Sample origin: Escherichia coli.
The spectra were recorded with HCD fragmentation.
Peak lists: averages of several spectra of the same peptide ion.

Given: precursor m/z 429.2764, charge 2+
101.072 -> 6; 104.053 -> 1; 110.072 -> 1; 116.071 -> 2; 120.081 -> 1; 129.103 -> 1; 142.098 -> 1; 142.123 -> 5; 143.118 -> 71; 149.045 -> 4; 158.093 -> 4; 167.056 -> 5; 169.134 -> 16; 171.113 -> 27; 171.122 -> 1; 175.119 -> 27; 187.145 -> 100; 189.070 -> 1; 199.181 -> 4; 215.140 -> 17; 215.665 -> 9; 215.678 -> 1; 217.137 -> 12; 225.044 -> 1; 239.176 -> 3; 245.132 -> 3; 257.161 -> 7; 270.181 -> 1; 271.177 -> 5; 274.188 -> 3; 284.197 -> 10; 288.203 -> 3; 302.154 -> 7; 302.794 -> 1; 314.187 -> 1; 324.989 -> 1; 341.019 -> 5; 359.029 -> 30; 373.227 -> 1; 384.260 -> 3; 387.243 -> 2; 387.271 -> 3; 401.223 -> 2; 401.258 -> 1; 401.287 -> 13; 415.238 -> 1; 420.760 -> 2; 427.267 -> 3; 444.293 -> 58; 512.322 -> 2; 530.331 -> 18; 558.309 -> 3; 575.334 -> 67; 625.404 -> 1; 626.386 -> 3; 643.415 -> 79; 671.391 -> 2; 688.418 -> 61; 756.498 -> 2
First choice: TILELIR
How sure: very high, 99%
Modified residues: none; Formula: C39H72N10O11; Cleavages seen: 6 of 6; Stretches of unproven order: none
What each peak is:
mz,ion
158.093,y1-NH3
175.119,y1
187.145,a2
215.140,b2
271.177,y2-NH3
288.203,y2
384.260,y3-NH3
401.287,y3
420.760,parent-NH3²⁺
512.322,y4-H2O
530.331,y4
625.404,y5-H2O
626.386,y5-NH3
643.415,y5
756.498,y6